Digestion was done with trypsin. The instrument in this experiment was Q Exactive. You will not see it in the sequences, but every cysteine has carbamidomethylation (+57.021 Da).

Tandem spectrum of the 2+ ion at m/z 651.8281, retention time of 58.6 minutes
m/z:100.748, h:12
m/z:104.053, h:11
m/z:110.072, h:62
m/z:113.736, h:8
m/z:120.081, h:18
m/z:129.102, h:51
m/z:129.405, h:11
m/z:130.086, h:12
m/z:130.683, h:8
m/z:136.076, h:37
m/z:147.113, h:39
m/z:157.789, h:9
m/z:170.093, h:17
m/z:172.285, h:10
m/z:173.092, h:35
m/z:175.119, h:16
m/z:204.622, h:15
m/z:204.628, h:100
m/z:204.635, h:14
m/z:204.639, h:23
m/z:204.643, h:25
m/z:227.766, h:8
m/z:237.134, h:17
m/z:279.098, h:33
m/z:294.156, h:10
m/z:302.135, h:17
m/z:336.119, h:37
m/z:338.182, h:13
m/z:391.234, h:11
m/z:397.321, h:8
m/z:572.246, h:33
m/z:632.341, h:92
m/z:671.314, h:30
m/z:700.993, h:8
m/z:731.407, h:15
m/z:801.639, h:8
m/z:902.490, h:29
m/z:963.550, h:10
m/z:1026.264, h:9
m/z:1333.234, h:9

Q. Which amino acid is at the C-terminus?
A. Lysine [K].

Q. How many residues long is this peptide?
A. Residues: 12.

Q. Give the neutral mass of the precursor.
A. Take the m/z, subtract 1.00728, multiply what remains by 2, and you get 1301.642 Da.

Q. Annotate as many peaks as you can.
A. y6 = 632.341 | Imm-H = 110.072 | y1-H2O = 129.102 | y1 = 147.113 | Imm-Y = 136.076 | b3 = 336.119 | b2 = 279.098 | b5 = 572.246 | b6 = 671.314 | Imm-F = 120.081 | int(VH) = 237.134 | y7 = 731.407 | y1-NH3 = 130.086 | y3 = 391.234 | int(GVH) = 294.156

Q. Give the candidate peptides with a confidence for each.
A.
#1 YDGVHVPGSPFK (0.99)

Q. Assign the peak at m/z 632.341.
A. For m/z 632.341, the assignment is y6: the last 6 residues (PGSPFK), charge 1+.

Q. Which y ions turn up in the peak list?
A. y1, y3, y6 and y7.

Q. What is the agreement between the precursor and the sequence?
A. The error is +0.9 ppm relative to the theoretical m/z of 651.8275.